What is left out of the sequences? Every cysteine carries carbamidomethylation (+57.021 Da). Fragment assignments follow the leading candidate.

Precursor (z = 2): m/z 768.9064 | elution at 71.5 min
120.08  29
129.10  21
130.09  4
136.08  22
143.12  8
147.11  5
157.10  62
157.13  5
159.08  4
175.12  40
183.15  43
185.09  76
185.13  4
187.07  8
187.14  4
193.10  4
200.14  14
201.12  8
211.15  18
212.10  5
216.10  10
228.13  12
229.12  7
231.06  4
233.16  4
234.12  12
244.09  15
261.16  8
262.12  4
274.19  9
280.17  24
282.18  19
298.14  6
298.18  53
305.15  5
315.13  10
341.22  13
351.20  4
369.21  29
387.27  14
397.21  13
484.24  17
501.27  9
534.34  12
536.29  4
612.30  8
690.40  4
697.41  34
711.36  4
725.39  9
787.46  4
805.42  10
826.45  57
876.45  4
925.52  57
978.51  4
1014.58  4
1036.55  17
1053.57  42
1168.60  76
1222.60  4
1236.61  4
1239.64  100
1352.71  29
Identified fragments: y1 175.12 | y2 274.19 | y3 387.27 | y4 534.34 | y5 697.41 | y6 826.45 | y7 925.52 | y8 1053.57 | y9 1168.60 | y10 1239.64 | y11 1352.71 | y12++ 725.39 | b2 185.09 | b3 298.18 | b4 369.21 | b5 484.24 | b6 612.30 | b7 711.36 | y8-NH3 1036.55 | y10-NH3 1222.60 | b3-H2O 280.17 | b4-H2O 351.20 | a2 157.10 | a4 341.22 | int. IA-CO 157.13 | int. AD-CO 159.08 | int. PI-CO 183.15 | int. IA 185.13 | int. AD 187.07 | int. QV-CO 200.14 | int. VE-CO 201.12 | int. PI 211.15 | int. DQ-CO 216.10 | int. QV 228.13 | int. VE 229.12 | int. FL-CO 233.16 | int. DQ 244.09 | int. FL 261.16 | int. PIA 282.18 | int. ADQ 315.13 | int. PIAD 397.21 | immonium F 120.08 | immonium Y 136.08
First choice: SPIADQVEYFLVR (0.99)
PTMs: none; Elemental formula: C71H109N17O21; Calculated monoisotopic mass: 1535.7984 Da; Mass error: -0.1 ppm; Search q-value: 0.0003; Measured neutral mass: 1535.798 Da

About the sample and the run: Sampled organism(s): Verticillium dahliae JR2. Sample details: strain: JR2; material: mycelium; medium: simulated xylem medium (liquid); time: 2 days. Protease: trypsin. MS instrument: Q Exactive HF | fragmentation: HCD.